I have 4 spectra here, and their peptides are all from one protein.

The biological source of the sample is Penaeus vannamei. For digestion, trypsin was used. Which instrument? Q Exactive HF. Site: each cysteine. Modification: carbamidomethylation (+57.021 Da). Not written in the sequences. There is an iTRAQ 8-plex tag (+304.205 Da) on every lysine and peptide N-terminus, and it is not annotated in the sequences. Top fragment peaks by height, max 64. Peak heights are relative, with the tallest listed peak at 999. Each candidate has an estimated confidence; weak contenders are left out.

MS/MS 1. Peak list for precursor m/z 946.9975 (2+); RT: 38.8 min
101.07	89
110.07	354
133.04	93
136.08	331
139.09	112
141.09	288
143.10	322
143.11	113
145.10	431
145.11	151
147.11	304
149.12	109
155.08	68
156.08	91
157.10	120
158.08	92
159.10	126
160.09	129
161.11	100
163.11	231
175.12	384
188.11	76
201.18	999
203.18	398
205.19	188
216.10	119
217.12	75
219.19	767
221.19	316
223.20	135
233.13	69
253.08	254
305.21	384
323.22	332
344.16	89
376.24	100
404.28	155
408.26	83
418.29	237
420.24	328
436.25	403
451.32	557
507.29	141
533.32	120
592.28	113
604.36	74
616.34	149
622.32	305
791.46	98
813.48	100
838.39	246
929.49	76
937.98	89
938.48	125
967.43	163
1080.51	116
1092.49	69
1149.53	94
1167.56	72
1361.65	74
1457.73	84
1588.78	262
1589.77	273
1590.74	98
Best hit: MADTDELSFQK 99%
Peak labels: y1 (451.32) | y4 (813.48) | y10 (1457.73) | b1 (436.25) | b2 (507.29) | b3 (622.32) | b5 (838.39) | b6 (967.43) | b7 (1080.51) | b8 (1167.56) | b8-H2O (1149.53) | a1 (408.26) | precursor-H2O^2 (937.98) | precursor-NH3^2 (938.48) | imm. Q (101.07)

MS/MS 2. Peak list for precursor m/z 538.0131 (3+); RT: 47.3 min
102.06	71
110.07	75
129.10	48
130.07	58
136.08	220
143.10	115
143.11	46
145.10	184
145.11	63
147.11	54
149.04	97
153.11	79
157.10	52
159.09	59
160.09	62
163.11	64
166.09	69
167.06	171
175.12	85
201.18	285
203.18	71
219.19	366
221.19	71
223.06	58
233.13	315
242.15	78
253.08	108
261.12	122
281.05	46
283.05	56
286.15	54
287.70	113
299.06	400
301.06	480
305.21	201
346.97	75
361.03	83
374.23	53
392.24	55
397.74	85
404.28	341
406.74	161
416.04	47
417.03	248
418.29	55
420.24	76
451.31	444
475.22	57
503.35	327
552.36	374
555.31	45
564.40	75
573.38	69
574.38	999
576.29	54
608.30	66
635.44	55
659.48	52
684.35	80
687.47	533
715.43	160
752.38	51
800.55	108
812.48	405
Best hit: VVAILPYTK 99%
Peak labels: y1 (451.31) | y2 (552.36) | y3 (715.43) | y4 (812.48) | y4^2 (406.74) | b1 (404.28) | b2 (503.35) | b3 (574.38) | b4 (687.47) | b5 (800.55) | y4-H2O^2 (397.74) | int(PY-CO) (233.13) | int(PY) (261.12) | imm. Y (136.08)

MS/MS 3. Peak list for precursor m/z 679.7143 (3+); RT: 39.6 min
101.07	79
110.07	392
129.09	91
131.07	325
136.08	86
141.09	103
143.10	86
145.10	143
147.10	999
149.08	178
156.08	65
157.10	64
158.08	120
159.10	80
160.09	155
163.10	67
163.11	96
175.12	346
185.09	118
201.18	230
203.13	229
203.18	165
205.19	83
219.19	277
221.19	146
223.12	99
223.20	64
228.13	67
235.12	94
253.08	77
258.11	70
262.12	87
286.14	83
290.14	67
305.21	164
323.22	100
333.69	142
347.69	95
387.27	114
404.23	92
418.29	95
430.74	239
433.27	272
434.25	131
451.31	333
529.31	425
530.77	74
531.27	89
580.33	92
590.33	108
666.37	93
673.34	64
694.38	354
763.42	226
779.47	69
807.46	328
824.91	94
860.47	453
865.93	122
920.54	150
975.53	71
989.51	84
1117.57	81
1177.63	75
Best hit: QFNLLQEPPHPVASR 99%
Peak labels: y1 (175.12) | y5 (529.31) | y6 (666.37) | y6^2 (333.69) | y7 (763.42) | y8 (860.47) | y8^2 (430.74) | y9 (989.51) | y10 (1117.57) | b1 (433.27) | b2 (580.33) | b3 (694.38) | b4 (807.46) | b5 (920.54) | b7 (1177.63) | a4 (779.47) | imm. Q (101.07) | imm. H (110.07)

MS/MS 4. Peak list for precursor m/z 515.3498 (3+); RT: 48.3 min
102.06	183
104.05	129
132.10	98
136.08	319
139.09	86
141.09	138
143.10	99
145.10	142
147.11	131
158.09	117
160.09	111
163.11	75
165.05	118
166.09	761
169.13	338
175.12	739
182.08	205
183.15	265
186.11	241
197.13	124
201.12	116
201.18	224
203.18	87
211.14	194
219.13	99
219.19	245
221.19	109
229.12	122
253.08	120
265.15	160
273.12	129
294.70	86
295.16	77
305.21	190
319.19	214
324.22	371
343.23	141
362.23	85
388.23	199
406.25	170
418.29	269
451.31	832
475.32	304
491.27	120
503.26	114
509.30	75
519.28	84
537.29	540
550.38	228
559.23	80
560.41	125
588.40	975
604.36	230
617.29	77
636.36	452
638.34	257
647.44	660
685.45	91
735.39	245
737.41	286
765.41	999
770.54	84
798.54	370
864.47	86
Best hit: LGLPIVPVK 99%
Peak labels: y1 (451.31) | y2 (550.38) | y3 (647.44) | y3^2 (324.22) | b1 (418.29) | b2 (475.32) | b3 (588.40) | b4 (685.45) | b5 (798.54) | a3 (560.41) | a5 (770.54)

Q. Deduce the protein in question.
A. Ras GTPase-activating protein 1 (C7M84_017852, A0A3R7QDP4).

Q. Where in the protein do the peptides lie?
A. VVAILPYTK (167-175), MADTDELSFQK (176-186), LGLPIVPVK (330-338), QFNLLQEPPHPVASR (798-812).

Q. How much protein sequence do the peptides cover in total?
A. 44 out of 926 residues (5%).